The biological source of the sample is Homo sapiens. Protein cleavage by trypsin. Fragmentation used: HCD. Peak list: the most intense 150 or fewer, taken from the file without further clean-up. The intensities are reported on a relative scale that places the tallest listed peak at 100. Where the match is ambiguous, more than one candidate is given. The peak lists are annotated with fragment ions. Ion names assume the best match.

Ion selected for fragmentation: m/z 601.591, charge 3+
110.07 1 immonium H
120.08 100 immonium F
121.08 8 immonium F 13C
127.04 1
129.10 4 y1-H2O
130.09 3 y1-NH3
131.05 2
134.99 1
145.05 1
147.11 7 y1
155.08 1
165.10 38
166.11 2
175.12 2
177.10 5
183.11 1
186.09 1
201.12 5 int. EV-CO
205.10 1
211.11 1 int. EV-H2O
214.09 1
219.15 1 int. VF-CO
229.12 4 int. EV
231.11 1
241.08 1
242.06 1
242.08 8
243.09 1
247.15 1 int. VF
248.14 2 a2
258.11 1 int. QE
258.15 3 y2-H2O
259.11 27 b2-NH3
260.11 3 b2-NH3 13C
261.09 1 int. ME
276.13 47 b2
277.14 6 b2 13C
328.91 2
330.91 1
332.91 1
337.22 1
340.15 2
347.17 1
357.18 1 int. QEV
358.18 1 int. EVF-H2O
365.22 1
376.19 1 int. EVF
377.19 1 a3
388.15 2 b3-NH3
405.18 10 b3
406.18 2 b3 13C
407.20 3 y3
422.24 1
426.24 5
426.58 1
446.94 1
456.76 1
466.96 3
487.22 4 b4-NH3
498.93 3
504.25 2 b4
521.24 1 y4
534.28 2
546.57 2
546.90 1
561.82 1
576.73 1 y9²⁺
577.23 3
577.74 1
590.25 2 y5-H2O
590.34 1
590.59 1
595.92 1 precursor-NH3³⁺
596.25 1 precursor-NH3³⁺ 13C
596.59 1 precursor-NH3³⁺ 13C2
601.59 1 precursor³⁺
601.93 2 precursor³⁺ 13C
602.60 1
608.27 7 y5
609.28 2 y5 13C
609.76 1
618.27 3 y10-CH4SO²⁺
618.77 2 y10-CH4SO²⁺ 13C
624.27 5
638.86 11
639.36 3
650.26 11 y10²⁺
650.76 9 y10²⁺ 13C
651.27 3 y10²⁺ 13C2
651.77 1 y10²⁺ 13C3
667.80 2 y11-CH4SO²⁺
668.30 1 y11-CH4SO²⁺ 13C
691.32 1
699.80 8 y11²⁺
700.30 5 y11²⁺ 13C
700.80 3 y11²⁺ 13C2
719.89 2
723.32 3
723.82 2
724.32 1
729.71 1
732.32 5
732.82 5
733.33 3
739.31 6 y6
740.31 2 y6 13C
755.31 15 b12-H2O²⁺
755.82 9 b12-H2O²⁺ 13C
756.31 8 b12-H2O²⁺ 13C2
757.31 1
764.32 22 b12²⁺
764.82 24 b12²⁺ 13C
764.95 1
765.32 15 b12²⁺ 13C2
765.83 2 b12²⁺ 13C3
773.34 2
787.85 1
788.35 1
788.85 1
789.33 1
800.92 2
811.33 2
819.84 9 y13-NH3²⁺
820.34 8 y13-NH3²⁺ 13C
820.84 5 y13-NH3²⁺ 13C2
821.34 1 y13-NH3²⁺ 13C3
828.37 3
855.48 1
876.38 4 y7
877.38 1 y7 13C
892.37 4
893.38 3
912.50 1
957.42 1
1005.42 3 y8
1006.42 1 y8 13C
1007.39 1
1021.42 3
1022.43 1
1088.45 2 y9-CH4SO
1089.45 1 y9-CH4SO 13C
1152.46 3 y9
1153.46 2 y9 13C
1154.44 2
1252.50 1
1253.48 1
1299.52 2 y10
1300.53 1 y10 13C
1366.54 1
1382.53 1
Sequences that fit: {"FQEVFM[+15.9949]EHMSNMEK": 0.60, "FQEVFMEHM[+15.9949]SNMEK": 0.30, "FQEVFMEHMSNM[+15.9949]EK": 0.05}
Localization is not certain.
Observed mass: 1801.751 Da